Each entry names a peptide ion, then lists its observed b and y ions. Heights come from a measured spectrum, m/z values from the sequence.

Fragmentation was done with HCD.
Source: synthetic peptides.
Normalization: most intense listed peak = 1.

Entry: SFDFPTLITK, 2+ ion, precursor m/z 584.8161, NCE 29
x=147.11 y=0.05 <y1>
x=235.11 y=0.58 <b2>
x=248.16 y=0.10 <y2>
x=336.72 y=0.06 <y6 2+>
x=350.13 y=0.80 <b3>
x=361.24 y=0.09 <y3>
x=410.25 y=0.04 <y7 2+>
x=474.33 y=0.04 <y4>
x=497.20 y=0.02 <b4>
x=575.38 y=0.05 <y5>
x=672.43 y=1.00 <y6>
x=819.50 y=0.44 <y7>
x=934.52 y=0.97 <y8>

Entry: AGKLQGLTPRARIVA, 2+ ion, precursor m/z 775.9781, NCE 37
x=257.16 y=0.31 <b3>
x=370.24 y=0.73 <b4>
x=498.30 y=0.15 <b5>
x=529.35 y=0.10 <y5>
x=555.32 y=0.10 <b6>
x=591.36 y=0.13 <y11 2+>
x=625.38 y=0.43 <b12 2+>
x=647.90 y=0.12 <y12 2+>
x=668.41 y=0.13 <b7>
x=731.45 y=0.10 <b14 2+>
x=740.46 y=1.00 <y14 2+>
x=782.50 y=0.12 <y7>
x=883.55 y=0.09 <y8>
x=1053.65 y=0.18 <y10>
x=1093.65 y=0.10 <b11>
x=1181.71 y=0.12 <y11>

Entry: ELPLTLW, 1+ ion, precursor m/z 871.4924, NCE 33
x=205.10 y=0.78 <y1>
x=243.13 y=0.90 <b2>
x=318.18 y=0.87 <y2>
x=340.19 y=0.51 <b3>
x=554.32 y=0.81 <b5>
x=629.37 y=1.00 <y5>

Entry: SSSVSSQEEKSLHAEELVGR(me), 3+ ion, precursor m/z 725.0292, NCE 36
x=175.07 y=0.19 <b2>
x=189.13 y=0.12 <y1>
x=246.16 y=0.13 <y2>
x=262.10 y=0.19 <b3>
x=345.22 y=0.13 <y3>
x=361.17 y=0.03 <b4>
x=458.31 y=0.18 <y4>
x=462.75 y=0.30 <y8 2+>
x=562.81 y=0.08 <y10 2+>
x=587.35 y=0.23 <y5>
x=626.85 y=0.24 <y11 2+>
x=691.38 y=0.22 <y12 2+>
x=716.39 y=0.39 <y6>
x=755.90 y=0.25 <y13 2+>
x=787.43 y=0.83 <y7>
x=819.93 y=0.13 <y14 2+>
x=863.44 y=0.48 <y15 2+>
x=906.96 y=1.00 <y16 2+>
x=924.49 y=0.76 <y8>
x=956.49 y=0.19 <y17 2+>
x=1000.01 y=0.13 <y18 2+>
x=1037.57 y=0.26 <y9>
x=1124.61 y=0.54 <y10>
x=1249.59 y=0.02 <b12>
x=1252.70 y=0.17 <y11>
x=1381.74 y=0.09 <y12>
x=1510.79 y=0.03 <y13>

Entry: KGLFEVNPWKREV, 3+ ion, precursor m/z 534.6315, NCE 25
x=118.09 y=0.04 <y1>
x=186.12 y=0.02 <b2>
x=299.21 y=0.02 <b3>
x=394.72 y=0.01 <b7 2+>
x=403.23 y=0.07 <y3>
x=407.73 y=0.40 <y6 2+>
x=446.28 y=0.03 <b4>
x=464.75 y=0.07 <y7 2+>
x=514.29 y=0.15 <y8 2+>
x=531.32 y=0.17 <y4>
x=575.32 y=0.14 <b5>
x=578.81 y=0.07 <y9 2+>
x=652.34 y=0.20 <y10 2+>
x=674.39 y=0.09 <b6>
x=708.89 y=0.16 <y11 2+>
x=717.40 y=0.05 <y5>
x=737.40 y=1.00 <y12 2+>
x=742.90 y=0.03 <b12 2+>
x=788.43 y=0.17 <b7>
x=814.46 y=0.18 <y6>
x=928.50 y=0.04 <y7>

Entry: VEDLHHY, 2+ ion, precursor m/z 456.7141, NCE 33
x=182.08 y=0.89 <y1>
x=229.12 y=0.39 <b2>
x=319.14 y=1.00 <y2>
x=342.66 y=0.07 <y5 2+>
x=344.15 y=0.13 <b3>
x=366.18 y=0.43 <b6 2+>
x=407.18 y=0.07 <y6 2+>
x=456.20 y=0.37 <y3>
x=569.28 y=0.23 <y4>
x=594.29 y=0.07 <b5>
x=684.31 y=0.81 <y5>
x=731.35 y=0.06 <b6>
x=813.35 y=0.77 <y6>